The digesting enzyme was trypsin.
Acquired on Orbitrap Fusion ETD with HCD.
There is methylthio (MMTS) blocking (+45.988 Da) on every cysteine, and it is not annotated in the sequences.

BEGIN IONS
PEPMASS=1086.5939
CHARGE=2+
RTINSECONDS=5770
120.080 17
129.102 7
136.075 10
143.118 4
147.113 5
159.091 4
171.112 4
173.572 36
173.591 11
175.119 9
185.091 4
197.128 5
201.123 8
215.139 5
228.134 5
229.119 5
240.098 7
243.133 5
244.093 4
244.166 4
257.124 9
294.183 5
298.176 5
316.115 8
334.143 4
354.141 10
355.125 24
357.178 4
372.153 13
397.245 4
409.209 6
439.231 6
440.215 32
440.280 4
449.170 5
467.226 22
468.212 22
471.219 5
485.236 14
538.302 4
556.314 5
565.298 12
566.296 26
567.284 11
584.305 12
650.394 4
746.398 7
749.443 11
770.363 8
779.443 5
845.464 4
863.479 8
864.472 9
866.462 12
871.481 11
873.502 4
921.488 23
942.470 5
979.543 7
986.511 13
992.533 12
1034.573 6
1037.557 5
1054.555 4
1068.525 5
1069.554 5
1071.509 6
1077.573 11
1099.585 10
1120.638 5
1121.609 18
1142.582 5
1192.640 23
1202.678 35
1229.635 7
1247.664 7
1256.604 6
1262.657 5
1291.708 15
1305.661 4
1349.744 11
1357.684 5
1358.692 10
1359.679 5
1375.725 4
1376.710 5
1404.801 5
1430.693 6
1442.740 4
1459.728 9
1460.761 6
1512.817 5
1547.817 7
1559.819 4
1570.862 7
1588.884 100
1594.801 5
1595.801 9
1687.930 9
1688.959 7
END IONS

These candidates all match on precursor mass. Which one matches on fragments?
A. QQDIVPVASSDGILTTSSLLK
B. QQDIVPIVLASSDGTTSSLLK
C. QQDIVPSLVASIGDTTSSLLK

Selected: C, QQDIVPSLVASIGDTTSSLLK. Ion types: b and y; matched: 8 for A, 9 for B and 15 for C.

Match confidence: 99%
Matched peaks:
129.102 → y1-H2O
143.118 → internal VA-CO
147.113 → y1
171.112 → internal VA
185.091 → internal PS
197.128 → internal VP
201.123 → internal SL
229.119 → internal DI
240.098 → b2-NH3
244.093 → internal QD
257.124 → b2
298.176 → internal PSL
354.141 → b3-H2O
355.125 → b3-NH3
357.178 → internal QDI
372.153 → b3
397.245 → internal IVPS
467.226 → b4-H2O
468.212 → b4-NH3
485.236 → b4
556.314 → a5
566.296 → b5-H2O
567.284 → b5-NH3
584.305 → b5
749.443 → y7
864.472 → y8
921.488 → y9
1034.573 → y10
1077.573 → precursor-H2O^2
1121.609 → y11
1192.640 → y12
1291.708 → y13
1404.801 → y14
1570.862 → y16-H2O
1588.884 → y16
1687.930 → y17
Looks chimeric with: FADDTYTESYISTIGVDFK (2+), giving y2 294.183, y3 409.209, b4 449.170, y5 565.298, y8 866.462, y9 979.543, y11 1229.635, y12 1358.692, y13 1459.728